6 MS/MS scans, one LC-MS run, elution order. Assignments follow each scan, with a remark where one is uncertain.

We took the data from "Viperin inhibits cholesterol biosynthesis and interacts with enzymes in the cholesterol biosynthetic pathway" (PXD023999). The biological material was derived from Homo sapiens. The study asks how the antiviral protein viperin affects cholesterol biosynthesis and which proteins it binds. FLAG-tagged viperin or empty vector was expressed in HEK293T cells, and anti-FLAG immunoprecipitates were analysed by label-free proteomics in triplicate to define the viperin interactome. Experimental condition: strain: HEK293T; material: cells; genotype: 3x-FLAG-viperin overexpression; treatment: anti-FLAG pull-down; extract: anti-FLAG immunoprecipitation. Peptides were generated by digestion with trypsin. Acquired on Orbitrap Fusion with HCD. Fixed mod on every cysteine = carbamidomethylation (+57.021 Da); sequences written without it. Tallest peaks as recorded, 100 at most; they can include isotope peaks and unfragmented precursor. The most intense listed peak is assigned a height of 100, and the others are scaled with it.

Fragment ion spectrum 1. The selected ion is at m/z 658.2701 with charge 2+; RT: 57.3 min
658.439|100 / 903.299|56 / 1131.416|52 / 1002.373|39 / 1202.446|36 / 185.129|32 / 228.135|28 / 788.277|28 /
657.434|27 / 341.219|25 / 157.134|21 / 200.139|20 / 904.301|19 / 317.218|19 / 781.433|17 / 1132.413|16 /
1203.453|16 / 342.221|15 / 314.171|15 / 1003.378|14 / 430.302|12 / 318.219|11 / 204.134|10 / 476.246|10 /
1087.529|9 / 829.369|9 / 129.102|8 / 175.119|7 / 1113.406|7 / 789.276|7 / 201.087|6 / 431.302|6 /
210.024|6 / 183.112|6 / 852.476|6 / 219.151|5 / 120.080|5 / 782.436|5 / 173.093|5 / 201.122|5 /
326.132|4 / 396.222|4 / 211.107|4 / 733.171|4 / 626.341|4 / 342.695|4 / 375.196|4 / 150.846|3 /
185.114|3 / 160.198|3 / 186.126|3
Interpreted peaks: -
Peptide: unidentified

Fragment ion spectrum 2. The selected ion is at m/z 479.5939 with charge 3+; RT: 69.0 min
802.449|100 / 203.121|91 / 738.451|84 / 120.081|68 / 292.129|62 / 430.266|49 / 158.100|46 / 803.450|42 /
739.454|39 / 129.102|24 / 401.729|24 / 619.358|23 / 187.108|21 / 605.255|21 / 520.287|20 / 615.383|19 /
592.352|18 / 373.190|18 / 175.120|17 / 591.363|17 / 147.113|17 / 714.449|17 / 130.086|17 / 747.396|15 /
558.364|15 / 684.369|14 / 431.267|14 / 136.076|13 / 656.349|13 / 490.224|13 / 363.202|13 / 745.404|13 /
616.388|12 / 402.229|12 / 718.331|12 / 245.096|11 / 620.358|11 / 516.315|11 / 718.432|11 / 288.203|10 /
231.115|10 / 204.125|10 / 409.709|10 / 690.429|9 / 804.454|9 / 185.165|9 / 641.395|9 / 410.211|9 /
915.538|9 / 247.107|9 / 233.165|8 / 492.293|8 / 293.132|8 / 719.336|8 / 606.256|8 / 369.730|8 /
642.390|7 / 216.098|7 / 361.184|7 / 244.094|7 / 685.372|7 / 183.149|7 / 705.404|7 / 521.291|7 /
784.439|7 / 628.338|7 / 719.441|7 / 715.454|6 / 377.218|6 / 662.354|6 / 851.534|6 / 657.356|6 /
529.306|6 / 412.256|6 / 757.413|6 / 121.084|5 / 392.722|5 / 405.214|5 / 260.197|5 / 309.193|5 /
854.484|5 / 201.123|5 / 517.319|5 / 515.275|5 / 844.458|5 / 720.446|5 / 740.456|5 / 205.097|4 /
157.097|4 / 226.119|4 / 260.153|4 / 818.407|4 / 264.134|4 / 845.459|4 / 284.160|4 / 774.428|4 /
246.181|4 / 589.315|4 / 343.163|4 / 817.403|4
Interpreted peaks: -
Peptide: unknown

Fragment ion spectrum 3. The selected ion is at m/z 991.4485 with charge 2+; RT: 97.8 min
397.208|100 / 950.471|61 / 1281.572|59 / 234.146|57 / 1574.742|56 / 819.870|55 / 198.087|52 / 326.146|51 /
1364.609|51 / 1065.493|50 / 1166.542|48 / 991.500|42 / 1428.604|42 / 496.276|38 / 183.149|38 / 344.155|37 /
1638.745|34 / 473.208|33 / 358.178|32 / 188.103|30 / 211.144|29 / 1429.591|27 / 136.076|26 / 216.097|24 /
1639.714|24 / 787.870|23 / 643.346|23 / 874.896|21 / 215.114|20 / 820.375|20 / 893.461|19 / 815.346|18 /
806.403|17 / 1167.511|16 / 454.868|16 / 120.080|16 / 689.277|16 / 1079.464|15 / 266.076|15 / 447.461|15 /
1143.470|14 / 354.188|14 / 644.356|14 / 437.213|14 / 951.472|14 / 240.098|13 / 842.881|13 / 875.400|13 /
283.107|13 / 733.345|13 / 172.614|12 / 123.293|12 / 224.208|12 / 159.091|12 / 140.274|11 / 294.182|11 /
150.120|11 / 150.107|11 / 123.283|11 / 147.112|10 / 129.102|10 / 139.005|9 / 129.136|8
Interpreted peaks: -
Peptide: none found

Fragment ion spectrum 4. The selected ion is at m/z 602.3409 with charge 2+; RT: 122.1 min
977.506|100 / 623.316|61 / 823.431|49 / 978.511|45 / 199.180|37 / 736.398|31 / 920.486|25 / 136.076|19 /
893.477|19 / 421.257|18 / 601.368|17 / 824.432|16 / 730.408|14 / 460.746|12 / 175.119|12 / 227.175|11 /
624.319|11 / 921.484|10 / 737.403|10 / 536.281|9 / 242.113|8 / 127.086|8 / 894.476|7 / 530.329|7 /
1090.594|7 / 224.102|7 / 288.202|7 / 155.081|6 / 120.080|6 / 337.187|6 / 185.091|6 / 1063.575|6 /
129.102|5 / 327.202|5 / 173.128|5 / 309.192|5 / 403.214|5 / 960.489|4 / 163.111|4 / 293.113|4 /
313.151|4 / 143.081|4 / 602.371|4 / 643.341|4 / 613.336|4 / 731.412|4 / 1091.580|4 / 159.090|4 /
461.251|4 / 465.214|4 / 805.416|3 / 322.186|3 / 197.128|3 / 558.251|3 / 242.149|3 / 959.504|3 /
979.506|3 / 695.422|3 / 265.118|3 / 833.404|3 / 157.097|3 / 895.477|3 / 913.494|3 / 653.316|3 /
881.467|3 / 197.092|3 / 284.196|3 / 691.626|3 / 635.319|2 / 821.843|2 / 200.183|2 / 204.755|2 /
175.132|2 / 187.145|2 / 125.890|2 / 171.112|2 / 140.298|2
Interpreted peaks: -
Peptide: none found

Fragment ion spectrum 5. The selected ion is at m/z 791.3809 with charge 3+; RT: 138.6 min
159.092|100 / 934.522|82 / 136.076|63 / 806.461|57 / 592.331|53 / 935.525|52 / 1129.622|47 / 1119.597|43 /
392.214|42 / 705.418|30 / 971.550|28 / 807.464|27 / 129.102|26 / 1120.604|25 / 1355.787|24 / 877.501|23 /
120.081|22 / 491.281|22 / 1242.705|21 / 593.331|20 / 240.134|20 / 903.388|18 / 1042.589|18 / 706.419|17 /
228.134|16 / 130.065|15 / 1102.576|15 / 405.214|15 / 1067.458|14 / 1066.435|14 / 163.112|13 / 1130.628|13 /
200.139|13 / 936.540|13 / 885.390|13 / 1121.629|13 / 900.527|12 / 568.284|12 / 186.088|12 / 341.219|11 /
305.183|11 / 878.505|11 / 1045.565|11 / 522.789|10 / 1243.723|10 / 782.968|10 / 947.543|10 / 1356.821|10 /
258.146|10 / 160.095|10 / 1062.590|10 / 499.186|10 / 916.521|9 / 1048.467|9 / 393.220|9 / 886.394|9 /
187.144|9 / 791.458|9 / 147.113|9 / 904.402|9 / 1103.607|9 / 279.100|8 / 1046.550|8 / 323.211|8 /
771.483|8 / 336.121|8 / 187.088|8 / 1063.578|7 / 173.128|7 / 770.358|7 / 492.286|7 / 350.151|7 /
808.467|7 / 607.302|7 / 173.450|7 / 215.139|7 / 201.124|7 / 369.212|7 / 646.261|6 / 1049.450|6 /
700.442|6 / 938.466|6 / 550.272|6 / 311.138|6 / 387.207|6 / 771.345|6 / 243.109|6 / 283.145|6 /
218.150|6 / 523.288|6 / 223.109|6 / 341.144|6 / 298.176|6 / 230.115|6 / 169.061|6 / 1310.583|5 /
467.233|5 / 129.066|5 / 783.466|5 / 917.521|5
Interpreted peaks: -
Peptide: unidentified

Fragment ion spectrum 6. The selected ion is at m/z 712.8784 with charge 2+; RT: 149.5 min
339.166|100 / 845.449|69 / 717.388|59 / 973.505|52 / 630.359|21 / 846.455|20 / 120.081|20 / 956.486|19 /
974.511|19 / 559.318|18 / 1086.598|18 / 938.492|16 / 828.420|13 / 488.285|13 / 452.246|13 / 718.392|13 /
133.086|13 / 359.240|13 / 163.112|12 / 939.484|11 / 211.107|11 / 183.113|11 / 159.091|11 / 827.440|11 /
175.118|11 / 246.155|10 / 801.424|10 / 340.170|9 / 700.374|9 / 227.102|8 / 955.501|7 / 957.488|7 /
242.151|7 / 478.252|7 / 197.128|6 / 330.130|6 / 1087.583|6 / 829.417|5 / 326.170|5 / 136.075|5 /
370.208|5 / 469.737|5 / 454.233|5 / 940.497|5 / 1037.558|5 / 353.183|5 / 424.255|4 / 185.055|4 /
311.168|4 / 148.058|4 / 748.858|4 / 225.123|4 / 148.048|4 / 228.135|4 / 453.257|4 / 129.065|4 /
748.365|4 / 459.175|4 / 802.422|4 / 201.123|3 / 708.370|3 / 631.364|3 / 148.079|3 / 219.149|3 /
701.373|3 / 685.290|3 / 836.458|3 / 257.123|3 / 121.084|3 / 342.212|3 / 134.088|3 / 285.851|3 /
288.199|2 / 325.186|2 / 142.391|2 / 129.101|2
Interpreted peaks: -
Peptide: no peptide assigned